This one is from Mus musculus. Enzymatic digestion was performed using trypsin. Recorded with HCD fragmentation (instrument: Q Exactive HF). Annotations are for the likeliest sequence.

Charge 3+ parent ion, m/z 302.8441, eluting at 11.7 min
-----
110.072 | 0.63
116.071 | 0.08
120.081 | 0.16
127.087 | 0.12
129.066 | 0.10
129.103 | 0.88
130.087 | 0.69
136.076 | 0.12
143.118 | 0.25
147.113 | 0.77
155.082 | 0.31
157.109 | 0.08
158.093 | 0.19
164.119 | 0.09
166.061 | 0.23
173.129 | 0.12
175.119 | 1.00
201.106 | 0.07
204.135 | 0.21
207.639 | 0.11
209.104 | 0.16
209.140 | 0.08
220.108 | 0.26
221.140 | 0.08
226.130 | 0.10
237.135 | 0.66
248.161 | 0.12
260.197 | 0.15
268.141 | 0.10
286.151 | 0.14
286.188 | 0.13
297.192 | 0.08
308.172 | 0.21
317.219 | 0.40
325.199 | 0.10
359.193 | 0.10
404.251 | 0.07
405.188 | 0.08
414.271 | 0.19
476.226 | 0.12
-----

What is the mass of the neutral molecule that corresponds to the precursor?
From (m/z − 1.00728) × 3 we get 905.510 Da.

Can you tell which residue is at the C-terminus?
That is lysine (K).

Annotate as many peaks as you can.
147.113 y1
260.197 y2
317.219 y3
414.271 y4
207.639 y4²⁺
237.135 b2
308.172 b3
129.103 y1-H2O
130.087 y1-NH3
476.226 b5-NH3
209.140 a2
127.087 internal GP-CO
155.082 internal GP
209.104 internal HA
110.072 imm(H)

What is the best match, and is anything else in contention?
VHAQGPGLK
Match confidence: 0.99
Also possible: none close